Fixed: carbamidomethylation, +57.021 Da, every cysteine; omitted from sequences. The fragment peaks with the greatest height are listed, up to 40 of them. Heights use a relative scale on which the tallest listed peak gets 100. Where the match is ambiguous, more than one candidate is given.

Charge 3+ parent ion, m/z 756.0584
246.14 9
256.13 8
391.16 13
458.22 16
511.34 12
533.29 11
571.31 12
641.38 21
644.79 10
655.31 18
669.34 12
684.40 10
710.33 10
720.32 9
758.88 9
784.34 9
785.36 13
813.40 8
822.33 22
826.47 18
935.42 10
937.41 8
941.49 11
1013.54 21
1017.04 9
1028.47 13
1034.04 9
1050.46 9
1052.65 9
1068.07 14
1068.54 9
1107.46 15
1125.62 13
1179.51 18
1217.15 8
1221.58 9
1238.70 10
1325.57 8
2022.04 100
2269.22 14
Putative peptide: MITESTHVEILADGQMLHIK (strong)
Modified residues: none | Formula: C98H164N26O31S2 | Monoisotopic mass: 2265.1497 Da | Error: +1.6 ppm | Matched intensity: 37% | Backbone bonds with an ion: 7 of 19 | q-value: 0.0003 | Source protein: Hemicentin-1 (HMCN1, Q96RW7) | Residues: 3099-3118 | Organism: Homo sapiens
Peaks accounted for:
2022.04	y18
641.38	y5
826.47	y7
1068.07	y19++
1028.47	b9
1125.62	y10
941.49	y8
1238.70	y11
813.40	b15++

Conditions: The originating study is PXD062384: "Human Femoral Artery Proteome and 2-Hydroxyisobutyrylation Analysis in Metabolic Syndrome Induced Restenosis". Sample source (organism): Homo sapiens. Proteins were cut into peptides with trypsin. Recorded on timsTOF Pro. Processing: isotope clusters collapsed and converted to charge 1; other peaks left as measured.